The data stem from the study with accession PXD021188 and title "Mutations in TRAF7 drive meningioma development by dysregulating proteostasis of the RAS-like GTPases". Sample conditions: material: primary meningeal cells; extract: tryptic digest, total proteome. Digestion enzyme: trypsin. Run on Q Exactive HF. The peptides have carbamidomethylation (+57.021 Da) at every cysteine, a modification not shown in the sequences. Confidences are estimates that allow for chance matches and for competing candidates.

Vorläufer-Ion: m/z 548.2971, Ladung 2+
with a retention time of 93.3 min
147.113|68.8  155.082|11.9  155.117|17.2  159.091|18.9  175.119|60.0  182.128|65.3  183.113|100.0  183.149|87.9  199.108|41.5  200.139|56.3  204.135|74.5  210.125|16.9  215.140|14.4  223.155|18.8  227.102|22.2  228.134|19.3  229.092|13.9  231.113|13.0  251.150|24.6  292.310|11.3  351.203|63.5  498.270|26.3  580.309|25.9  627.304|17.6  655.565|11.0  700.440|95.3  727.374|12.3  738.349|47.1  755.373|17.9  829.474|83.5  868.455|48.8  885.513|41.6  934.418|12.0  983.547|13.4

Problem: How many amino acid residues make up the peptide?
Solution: It contains 9 residues.

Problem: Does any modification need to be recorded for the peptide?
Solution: No reportable modification.

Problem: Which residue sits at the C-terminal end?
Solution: Lysine, i.e. K.

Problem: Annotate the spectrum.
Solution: 147.113 [y1 +K]; 204.135 [y2 +G]; 351.203 [y3 +F]; 498.270 [y4 +F]; 755.373 [y6 +QE]; 868.455 [y7 +I]; 228.134 [b2 +QV]; 738.349 [y6-NH3]; 210.125 [b2-H2O]; 580.309 [b5-H2O]; 727.374 [b6-H2O]; 200.139 [a2]

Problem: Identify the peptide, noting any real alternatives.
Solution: QVIQEFFGK, 99%

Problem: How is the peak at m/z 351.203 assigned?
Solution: m/z 351.203 represents y3, namely the last 3 residues (FGK), charge 1+.

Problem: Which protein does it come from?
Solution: Heat shock 70 kDa protein 13 (HSPA13, P48723), residues 416 to 424.

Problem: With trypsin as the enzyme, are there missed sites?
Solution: It has none.

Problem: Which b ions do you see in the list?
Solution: b2.